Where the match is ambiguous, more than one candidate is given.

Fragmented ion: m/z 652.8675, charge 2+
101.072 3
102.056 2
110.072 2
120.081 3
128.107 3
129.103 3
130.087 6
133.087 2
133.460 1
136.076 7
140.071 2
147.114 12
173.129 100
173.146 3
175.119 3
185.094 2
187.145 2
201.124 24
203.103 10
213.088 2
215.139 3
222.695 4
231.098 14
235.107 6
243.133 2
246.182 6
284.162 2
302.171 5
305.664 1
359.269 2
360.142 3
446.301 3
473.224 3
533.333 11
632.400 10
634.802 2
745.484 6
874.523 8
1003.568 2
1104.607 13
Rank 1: SITEELVSSLVK (confidence 0.99)
Elemental formula: C57H101N13O21 | Theoretical neutral mass: 1303.7235 Da | Mass error: -2.3 ppm | Share of listed intensity explained: 85% | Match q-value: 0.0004 | Observed mass: 1303.720 Da | Peptide ends: one end was not made by the enzyme
Peak annotations: a2 173.13 | b2 201.12 | internal TE 231.10 | y10 1104.61 | y1 147.11 | y5 533.33 | y6 632.40 | internal TE-CO 203.10 | y8 874.52 | y1-NH3 130.09 | y7 745.48 | y2 246.18 | b3 302.17 | y1-H2O 129.10 | internal TEE 360.14 | y4 446.30 | internal ITEE 473.22 | internal IT 215.14 | internal TE-H2O 213.09 | immonium E 102.06 | b3-H2O 284.16 | y9 1003.57 | y3 359.27 | internal EL 243.13 | internal IT-CO 187.15

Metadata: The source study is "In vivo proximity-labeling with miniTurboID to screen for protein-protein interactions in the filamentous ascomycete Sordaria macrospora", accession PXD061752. The sample was taken from Sordaria macrospora. Sample details: material: mycelium, biotin affinity-enriched proteins; medium: Biomalt maize medium. Proteins were cut into peptides with trypsin. Run on Q Exactive HF. The peak lists were processed by MaxQuant, which moves fragments of known charge to their 1+ m/z.